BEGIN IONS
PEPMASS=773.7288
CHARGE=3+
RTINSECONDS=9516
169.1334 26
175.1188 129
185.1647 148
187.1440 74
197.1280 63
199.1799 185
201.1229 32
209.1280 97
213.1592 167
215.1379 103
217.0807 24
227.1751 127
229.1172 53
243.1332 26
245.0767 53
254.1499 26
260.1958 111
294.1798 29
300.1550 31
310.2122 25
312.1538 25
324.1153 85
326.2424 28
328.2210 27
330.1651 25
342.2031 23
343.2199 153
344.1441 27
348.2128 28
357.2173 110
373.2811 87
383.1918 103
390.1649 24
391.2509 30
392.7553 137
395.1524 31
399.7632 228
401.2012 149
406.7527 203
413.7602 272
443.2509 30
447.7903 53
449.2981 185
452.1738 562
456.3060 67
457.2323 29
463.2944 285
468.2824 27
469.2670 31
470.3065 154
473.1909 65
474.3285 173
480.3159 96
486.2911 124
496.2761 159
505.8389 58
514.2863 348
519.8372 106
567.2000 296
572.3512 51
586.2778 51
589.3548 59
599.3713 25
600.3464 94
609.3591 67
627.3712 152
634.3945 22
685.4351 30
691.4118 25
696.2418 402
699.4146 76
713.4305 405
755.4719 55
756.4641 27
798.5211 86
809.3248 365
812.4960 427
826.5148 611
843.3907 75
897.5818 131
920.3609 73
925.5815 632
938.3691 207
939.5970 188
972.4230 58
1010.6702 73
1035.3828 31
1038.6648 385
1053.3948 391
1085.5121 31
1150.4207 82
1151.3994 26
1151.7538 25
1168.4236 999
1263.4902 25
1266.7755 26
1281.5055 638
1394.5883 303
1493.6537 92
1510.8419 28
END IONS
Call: RKDTVLIVLIDDELEDGAC[Methylthio]R [99%]
PTMs: methylthio (MMTS) blocking on C19
Matched intensity: 67%
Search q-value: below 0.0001
Protein: Cell division control protein 48 (CDC48, P25694)
Position in protein: 74-93
Taxon: Saccharomyces cerevisiae
Observed mass: 2318.165 Da
Fragment assignments: {"y1": 175.12, "int VL-CO": 185.16, "int LI-CO": 199.18, "int TV": 201.12, "int VL": 213.16, "int EL-CO": 215.14, "int DT": 217.08, "int LI": 227.18, "int ID": 229.12, "int EL": 243.13, "int DE": 245.08, "y2": 324.12, "int VLI": 326.24, "int LID": 342.20, "int IDD": 344.14, "b6-H2O^2+": 348.21, "b6^2+": 357.22, "y3": 395.15, "b7^2+": 413.76, "y4": 452.17, "b8^2+": 463.29, "b9^2+": 519.84, "y5": 567.20, "a5": 572.35, "b5": 600.35, "a6": 685.44, "b12^2+": 691.41, "y6": 696.24, "b6": 713.43, "a7": 798.52, "y7": 809.32, "b7": 826.51, "a8": 897.58, "y8-H2O": 920.36, "b8": 925.58, "y8": 938.37, "a9": 1010.67, "y9-H2O": 1035.38, "b9": 1038.66, "y9": 1053.39, "y10-H2O": 1150.42, "y10-NH3": 1151.40, "b10": 1151.75, "y10": 1168.42, "y11-H2O": 1263.49, "b11": 1266.78, "y11": 1281.51, "y12": 1394.59, "y13": 1493.65, "b13": 1510.84}

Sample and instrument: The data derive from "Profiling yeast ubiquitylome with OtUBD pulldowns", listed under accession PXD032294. Source organism: Saccharomyces cerevisiae. Experimental condition: material: whole cell lysate, affinity pulldown eluate; medium: YPD; time: mid-exponential phase. Digestion: trypsin. Which instrument? Q Exactive.